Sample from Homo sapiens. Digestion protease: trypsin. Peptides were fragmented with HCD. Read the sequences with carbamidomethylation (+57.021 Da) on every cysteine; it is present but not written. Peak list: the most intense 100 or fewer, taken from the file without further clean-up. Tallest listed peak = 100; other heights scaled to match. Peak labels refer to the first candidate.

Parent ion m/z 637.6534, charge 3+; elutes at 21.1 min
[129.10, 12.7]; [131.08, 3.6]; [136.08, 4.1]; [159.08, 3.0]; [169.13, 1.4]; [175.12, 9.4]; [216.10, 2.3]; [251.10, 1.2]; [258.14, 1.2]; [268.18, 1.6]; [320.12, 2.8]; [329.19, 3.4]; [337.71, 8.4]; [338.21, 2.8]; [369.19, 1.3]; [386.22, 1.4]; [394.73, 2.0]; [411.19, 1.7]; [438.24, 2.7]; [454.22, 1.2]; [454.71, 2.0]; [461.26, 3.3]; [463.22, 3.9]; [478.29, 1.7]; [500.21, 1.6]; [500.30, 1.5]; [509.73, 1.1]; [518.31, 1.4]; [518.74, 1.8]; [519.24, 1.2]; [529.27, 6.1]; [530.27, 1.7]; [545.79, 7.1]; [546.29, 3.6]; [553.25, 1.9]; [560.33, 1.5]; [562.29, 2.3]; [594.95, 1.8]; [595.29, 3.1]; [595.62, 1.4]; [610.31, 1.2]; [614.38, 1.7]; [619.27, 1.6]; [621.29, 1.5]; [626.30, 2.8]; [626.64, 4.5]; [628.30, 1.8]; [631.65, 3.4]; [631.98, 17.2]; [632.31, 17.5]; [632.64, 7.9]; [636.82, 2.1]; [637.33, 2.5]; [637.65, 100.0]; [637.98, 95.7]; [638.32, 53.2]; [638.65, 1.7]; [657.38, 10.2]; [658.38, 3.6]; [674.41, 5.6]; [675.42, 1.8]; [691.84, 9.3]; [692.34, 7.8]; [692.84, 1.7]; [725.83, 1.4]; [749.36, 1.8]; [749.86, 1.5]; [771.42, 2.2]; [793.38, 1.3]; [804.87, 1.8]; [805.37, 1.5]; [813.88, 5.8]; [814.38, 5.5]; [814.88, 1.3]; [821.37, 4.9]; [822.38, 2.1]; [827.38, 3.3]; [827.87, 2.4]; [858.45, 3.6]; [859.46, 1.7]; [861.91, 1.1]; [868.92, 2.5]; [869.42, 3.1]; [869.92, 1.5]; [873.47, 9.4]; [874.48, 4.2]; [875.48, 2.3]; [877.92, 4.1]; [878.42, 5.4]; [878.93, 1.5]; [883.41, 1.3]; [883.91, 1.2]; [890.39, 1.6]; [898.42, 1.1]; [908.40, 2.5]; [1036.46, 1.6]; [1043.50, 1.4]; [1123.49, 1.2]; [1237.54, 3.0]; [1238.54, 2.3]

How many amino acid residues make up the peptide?
It has 15 residues.

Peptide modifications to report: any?
None to report.

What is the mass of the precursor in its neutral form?
Computed: 1909.938 Da. Method: (m/z − 1.00728) × 3.

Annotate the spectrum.
637.65 -> parent+++, 637.98 -> parent+++ iso1, 638.32 -> parent+++ iso2, 632.31 -> parent-NH3+++ iso1, 631.98 -> parent-NH3+++, 657.38 -> y5-NH3, 175.12 -> y1, 691.84 -> y11++, 337.71 -> y5++, 632.64 -> parent-NH3+++ iso2, 692.34 -> y11++ iso1, 545.79 -> y9++, 529.27 -> b4, 813.88 -> y13++, 674.41 -> y5, 814.38 -> y13++ iso1, 821.37 -> b6, 136.08 -> immonium Y, 546.29 -> y9++ iso1, 858.45 -> y7-NH3, 658.38 -> y5-NH3 iso1, 631.65 -> parent-H2O+++, 329.19 -> y5-NH3++, 461.26 -> y3-NH3, 595.29 -> y14+++ iso1, 869.42 -> b14++ iso1, 1237.54 -> b10, 338.21 -> y5++ iso1, 438.24 -> y7++, 908.40 -> b7, 868.92 -> b14++, 1238.54 -> b10 iso1, 216.10 -> internal SQ, 771.42 -> y6-NH3, 822.38 -> b6 iso1, 454.71 -> b7++, 394.73 -> y6++, 553.25 -> b9-H2O++, 594.95 -> y14+++, 518.74 -> b8++, 675.42 -> y5 iso1, 804.87 -> y13-H2O++, 749.36 -> y12++, 692.84 -> y11++ iso2, 638.65 -> parent+++ iso3, 859.46 -> y7-NH3 iso1, 478.29 -> y3, 530.27 -> b4 iso1, 411.19 -> b6++, 268.18 -> b2-NH3, 619.27 -> b10++, 1036.46 -> b8, 749.86 -> y12++ iso1, 560.33 -> y4-NH3, 500.30 -> internal PVFR, 805.37 -> y13-H2O++ iso1, 869.92 -> b14++ iso2, 386.22 -> y6-NH3++, 595.62 -> y14+++ iso2, 814.88 -> y13++ iso2, 883.41 -> y14-NH3++, 793.38 -> a6, 1123.49 -> b9, 610.31 -> y10++, 519.24 -> b8++ iso1, 883.91 -> y14-NH3++ iso1, 509.73 -> b8-H2O++

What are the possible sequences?
KREDYESQSNPVFRR [near certain, 99%]